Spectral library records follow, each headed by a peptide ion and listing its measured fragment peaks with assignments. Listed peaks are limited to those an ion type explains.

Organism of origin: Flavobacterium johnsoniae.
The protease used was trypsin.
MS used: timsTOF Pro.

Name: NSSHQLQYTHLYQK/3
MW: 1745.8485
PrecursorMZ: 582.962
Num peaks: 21
438.2340 4 y3
542.2740 5 internal-HLYQ
551.3160 8 y4
554.2280 12 b5
576.9550 8 p-H2O^3
590.2660 4 b10-NH3^2
655.3280 5 b11^2
667.3160 15 b6
688.3800 11 y5
773.3950 7 y12^2
789.4190 11 y6
795.3720 10 b7
952.5010 7 y7
958.4370 4 b8
1063.5300 13 y8-NH3
1193.6200 4 y9
1196.5470 15 b10
1304.6700 9 y10-NH3
1527.7740 8 y12-H2O
1632.8149 13 y13
1746.8530 100 p
Confidence in the match: 0.99

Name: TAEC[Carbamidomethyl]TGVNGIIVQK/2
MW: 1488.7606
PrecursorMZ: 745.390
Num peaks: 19
284.1980 15 internal-GII
374.2350 88 y3
462.1660 11 b4
487.3210 17 y4
545.2100 20 b5-H2O
594.8280 15 y11^2
650.8420 18 y12-NH3^2
657.4270 33 y6
719.3110 35 b7
754.4490 43 y7-NH3
771.4750 98 y7
870.5290 73 y8
873.3440 11 b9-NH3
910.5360 12 y9-NH3
927.5670 100 y9
1028.6110 89 y10
1171.6080 39 y11-NH3
1489.7690 77 p
1490.7720 88 p 13C
Confidence in the match: 0.99

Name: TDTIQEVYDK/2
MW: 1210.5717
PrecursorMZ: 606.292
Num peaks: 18
258.1060 8 internal-QE
318.1290 14 b3
413.2030 6 b4-H2O
425.2050 17 y3
524.2690 17 y4
559.2690 5 b5
597.7890 5 p-NH3^2
653.3120 18 y5
670.2960 8 b6-H2O
688.3090 3 b6
764.3380 16 y6-NH3
769.3780 4 b7-H2O
781.3740 100 y6
894.4550 19 y7
977.4830 3 y8-H2O
995.5060 47 y8
1047.4790 19 b9-H2O
1110.5170 21 y9
Confidence in the match: 0.99